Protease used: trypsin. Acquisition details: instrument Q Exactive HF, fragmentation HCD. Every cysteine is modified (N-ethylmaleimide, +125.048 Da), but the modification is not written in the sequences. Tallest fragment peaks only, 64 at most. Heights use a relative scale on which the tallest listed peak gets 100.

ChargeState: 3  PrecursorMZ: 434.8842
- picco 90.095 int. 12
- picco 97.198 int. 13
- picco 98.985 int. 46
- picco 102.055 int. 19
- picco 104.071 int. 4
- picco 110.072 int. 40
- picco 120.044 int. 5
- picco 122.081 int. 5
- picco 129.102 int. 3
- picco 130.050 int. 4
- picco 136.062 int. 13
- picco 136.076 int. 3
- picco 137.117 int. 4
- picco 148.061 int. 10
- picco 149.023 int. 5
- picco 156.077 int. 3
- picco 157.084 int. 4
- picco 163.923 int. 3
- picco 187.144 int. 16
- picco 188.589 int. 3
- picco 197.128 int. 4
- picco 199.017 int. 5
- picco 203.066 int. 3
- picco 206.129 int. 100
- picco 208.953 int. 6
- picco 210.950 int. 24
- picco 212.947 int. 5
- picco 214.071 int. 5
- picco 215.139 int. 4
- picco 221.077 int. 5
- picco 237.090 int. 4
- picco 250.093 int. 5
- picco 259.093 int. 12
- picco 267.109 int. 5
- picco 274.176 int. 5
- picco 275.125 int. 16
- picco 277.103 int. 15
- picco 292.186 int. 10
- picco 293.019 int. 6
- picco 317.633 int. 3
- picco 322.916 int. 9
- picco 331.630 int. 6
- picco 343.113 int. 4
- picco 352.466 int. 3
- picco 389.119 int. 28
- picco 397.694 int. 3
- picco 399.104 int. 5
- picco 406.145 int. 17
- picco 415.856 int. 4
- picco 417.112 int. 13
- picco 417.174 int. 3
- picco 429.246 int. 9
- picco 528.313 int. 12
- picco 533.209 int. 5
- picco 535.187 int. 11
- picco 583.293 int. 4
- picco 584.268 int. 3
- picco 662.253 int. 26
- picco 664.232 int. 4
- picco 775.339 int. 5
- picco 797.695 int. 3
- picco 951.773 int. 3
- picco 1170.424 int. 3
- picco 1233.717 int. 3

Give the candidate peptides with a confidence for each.
HHEEEIVHHK[Label:13C(6)15N(2)] (99%)

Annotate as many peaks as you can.
imm(E) 102.055; imm(H) 110.072; y1-H2O 137.117; b4++ 267.109; y2-H2O 274.176; b2 275.125; y2 292.186; b5++ 331.630; y3 429.246; y4 528.313; b4 533.209; y9++ 583.293; b5 662.253; b6 775.339

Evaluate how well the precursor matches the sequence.
m/z calculated: 434.8858. Resulting error: -3.7 ppm.

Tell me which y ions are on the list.
y2, y3, y4 and y9.